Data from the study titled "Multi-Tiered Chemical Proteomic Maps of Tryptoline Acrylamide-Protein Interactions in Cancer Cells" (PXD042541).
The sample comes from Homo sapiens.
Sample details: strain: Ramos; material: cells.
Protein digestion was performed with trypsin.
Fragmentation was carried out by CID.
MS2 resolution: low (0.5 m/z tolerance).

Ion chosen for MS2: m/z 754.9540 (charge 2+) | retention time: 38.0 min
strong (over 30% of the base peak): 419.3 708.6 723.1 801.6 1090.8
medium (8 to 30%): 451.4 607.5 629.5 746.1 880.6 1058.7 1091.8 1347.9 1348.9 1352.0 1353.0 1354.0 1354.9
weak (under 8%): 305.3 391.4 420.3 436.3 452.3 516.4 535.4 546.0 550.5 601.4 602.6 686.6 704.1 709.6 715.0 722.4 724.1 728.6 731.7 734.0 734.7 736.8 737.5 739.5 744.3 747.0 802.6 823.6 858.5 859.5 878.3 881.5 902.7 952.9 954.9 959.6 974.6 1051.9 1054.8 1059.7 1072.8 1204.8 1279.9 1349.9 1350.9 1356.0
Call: (+304.21)-NPIGDTGVK(+304.21)
Est. probability: 99%
Alternative assignments: nothing close
Modifications: a TMTpro tag on the N-terminus and a TMTpro tag on K9
Formula: C54[13C]14H115N13[15N]4O20
Calculated mass: 1507.8855 Da
Precursor mass error: +5.2 ppm
Explained intensity: 54%
Backbone bonds with an ion: 8 of 8
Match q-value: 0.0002
Taxon: Homo sapiens
Stretches of unproven order: none
Ion assignments:
y8	1090.8
y4	708.6
b1	419.3
b5	801.6
y1	451.4
y6	880.6
b3	629.5
b8	1058.7
precursor-H2O 2+	746.1
y3	607.5
y8 M+1	1091.8
y4 M+1	709.6
a1	391.4
b5 M+1	802.6
y6 M+1	881.5
a3	601.4
b4	686.6
b6	902.7
b7	959.6
y5	823.6
y1 M+1	452.3
y8 2+	546.0
b2	516.4
b8 M+1	1059.7
y2	550.5
b1 M+1	420.3
y8-H2O	1072.8